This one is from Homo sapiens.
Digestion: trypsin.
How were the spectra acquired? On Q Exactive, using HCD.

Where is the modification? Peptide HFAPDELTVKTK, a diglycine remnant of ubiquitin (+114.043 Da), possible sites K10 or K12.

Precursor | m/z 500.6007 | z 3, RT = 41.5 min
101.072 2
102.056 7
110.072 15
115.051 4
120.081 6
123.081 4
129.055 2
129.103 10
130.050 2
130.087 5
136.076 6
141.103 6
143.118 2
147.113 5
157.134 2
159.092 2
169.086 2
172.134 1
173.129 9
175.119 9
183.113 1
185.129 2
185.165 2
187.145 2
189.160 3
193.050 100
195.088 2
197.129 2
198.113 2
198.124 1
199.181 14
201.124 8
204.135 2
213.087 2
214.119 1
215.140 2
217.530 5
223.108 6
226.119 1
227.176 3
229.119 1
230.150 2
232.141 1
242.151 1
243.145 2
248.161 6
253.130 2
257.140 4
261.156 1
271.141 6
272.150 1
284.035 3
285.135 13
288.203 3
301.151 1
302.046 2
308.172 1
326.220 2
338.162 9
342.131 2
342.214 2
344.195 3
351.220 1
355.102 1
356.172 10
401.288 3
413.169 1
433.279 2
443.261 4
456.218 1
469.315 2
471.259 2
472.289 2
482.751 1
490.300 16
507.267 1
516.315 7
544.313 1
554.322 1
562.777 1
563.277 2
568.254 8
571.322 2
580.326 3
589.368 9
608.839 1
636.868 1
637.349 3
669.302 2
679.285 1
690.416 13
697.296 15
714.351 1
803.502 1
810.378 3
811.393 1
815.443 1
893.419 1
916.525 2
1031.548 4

HFAPDELTVK(gg)TK, with K10 as the site. There is a fit between y1 at 147.113 and y2 at 248.161 and K10, and none between y1 at 147.113 and y2 at 248.161 and K12.

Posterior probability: 99%
Labelled peaks: 102.056: immonium E | 110.072: immonium H | 120.081: immonium F | 129.103: y1-18 | 130.087: y1-17 | 147.113: y1 | 230.150: y2-18 | 248.161: y2 | 257.140: a2 | 285.135: b2 | 338.162: b3-18 | 342.131: internal PDE | 356.172: b3 | 413.169: internal APDE | 443.261: internal TVK(gg) | 456.218: b8^2 | 472.289: y3-18 | 490.300: y3 | 544.313: internal TVK(gg)T | 568.254: b5 | 589.368: y4 | 669.302: a6 | 679.285: b6-18 | 690.416: y5 | 697.296: b6 | 803.502: y6 | 810.378: b7 | 893.419: b8-18